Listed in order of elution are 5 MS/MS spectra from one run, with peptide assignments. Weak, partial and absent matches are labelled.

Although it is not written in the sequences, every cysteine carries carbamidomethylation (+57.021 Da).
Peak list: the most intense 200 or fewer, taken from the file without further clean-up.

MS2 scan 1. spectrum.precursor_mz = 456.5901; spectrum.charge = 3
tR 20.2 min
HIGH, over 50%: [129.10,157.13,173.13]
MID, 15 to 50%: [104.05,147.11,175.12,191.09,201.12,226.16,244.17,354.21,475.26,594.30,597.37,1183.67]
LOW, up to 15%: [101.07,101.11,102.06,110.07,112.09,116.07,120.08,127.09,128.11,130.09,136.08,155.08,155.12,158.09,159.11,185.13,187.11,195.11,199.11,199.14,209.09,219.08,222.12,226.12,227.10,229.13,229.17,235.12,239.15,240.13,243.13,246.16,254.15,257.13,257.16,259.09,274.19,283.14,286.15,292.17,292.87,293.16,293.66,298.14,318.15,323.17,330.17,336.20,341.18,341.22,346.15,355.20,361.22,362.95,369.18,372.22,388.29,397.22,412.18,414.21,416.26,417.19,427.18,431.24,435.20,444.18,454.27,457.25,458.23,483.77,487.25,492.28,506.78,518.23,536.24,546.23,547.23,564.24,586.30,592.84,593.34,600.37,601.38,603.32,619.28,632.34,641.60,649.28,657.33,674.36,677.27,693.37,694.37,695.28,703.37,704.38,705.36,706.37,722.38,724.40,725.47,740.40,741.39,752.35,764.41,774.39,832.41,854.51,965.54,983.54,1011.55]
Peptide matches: unassigned
Several fragments fit a peptide of similar m/z: AISIEEKPKQPK (3+), giving 147.11 -> y1, 185.13 -> b2, 244.17 -> y2, 372.22 -> y3, 597.37 -> y5, 725.47 -> y6, 854.51 -> y7, 1183.67 -> y10

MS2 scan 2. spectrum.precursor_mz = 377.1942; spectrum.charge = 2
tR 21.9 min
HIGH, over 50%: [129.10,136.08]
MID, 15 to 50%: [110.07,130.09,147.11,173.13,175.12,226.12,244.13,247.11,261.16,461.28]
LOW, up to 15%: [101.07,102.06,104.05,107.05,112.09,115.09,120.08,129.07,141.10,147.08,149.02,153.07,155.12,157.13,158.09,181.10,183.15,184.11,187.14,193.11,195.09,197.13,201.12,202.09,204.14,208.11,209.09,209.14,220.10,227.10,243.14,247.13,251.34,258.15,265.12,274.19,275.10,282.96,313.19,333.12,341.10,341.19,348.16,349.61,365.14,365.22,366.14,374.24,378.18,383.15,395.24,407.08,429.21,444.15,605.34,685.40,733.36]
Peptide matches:
1) YTDIGGK (75%)
2) another sequence or form (25%)
Assigned peaks: 147.11 -> y1, 204.14 -> y2, 261.16 -> y3, 374.24 -> y4, 265.12 -> b2, 129.10 -> y1-H2O, 130.09 -> y1-NH3, 243.14 -> y3-H2O, 244.13 -> y3-NH3, 247.11 -> b2-H2O, 136.08 -> imm. Y

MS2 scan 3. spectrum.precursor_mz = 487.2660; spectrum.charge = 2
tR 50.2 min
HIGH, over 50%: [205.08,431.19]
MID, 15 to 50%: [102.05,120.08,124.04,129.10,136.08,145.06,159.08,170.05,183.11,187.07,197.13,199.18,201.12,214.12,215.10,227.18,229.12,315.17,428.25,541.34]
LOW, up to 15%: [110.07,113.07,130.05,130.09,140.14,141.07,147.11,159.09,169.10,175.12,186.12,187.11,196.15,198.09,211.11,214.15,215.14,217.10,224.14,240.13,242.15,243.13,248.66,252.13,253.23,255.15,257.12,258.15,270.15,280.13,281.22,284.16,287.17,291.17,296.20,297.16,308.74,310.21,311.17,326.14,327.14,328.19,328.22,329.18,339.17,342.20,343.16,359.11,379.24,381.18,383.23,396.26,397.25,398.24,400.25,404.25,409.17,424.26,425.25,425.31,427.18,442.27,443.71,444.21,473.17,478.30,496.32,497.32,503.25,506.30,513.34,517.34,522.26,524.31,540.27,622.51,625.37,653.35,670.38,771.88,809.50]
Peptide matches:
1) LLTNVEVDA (85%)
2) another sequence or form (15%)
PTMs: none
Formula: C42H72N10O16
Precursor mass error: +4.8 ppm
Order not shown by the fragments: D8-A9
Assigned peaks: 205.08 -> y2, 227.18 -> b2, 328.22 -> b3, 442.27 -> b4, 541.34 -> b5, 670.38 -> b6, 187.07 -> y2-H2O, 310.21 -> b3-H2O, 424.26 -> b4-H2O, 524.31 -> b5-NH3, 653.35 -> b6-NH3, 199.18 -> a2, 513.34 -> a5, 297.16 -> int. TNV-H2O, 311.17 -> int. LTN-H2O, 315.17 -> int. TNV, 328.19 -> int. VEV, 329.18 -> int. LTN, 343.16 -> int. NVE, 428.25 -> int. LTNV, 444.21 -> int. TNVE, 102.05 -> imm. E

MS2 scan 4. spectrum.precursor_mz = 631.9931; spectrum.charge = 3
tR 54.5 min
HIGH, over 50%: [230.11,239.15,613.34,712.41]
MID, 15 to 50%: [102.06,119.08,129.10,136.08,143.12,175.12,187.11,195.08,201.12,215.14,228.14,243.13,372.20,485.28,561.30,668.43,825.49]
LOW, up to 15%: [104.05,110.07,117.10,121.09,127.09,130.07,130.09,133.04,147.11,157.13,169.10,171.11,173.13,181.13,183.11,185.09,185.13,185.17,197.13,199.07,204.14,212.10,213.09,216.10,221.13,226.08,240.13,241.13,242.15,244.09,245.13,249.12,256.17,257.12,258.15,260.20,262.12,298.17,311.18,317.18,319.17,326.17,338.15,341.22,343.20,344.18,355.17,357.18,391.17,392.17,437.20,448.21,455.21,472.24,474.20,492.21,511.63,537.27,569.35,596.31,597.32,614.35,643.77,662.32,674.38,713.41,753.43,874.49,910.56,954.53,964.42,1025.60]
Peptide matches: no confident match

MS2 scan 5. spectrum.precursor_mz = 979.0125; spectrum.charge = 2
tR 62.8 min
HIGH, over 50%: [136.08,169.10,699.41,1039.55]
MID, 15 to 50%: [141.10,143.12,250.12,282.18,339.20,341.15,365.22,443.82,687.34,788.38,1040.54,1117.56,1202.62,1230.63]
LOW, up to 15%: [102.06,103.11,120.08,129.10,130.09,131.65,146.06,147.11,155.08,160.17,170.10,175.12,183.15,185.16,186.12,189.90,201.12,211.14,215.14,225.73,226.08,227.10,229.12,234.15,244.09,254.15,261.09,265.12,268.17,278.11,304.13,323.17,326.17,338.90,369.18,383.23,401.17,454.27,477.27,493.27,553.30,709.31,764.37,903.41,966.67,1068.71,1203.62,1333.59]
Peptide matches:
1) GIPALTAMYPENPGVDAIK (90%)
PTMs: none
Formula: C88H141N21O27S
Precursor mass error: +4.0 ppm
Order not shown by the fragments: G1-P3, L5-M8, P10-N12, P13-I18
Assigned peaks: 147.11 -> y1, 699.41 -> y7, 1039.55 -> y10, 1202.62 -> y11, 268.17 -> b3, 339.20 -> b4, 129.10 -> y1-H2O, 130.09 -> y1-NH3, 143.12 -> a2, 254.15 -> int. PGV, 282.18 -> int. IPA, 304.13 -> int. TAM, 341.15 -> int. PEN, 369.18 -> int. PGVD, 383.23 -> int. PALT, 454.27 -> int. PALTA, 553.30 -> int. PGVDAI, 102.06 -> imm. E, 136.08 -> imm. Y, 1203.62 -> y11 isotope

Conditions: The sample: material: cell pellet. Cleaved with trypsin. The spectra were recorded on Q Exactive.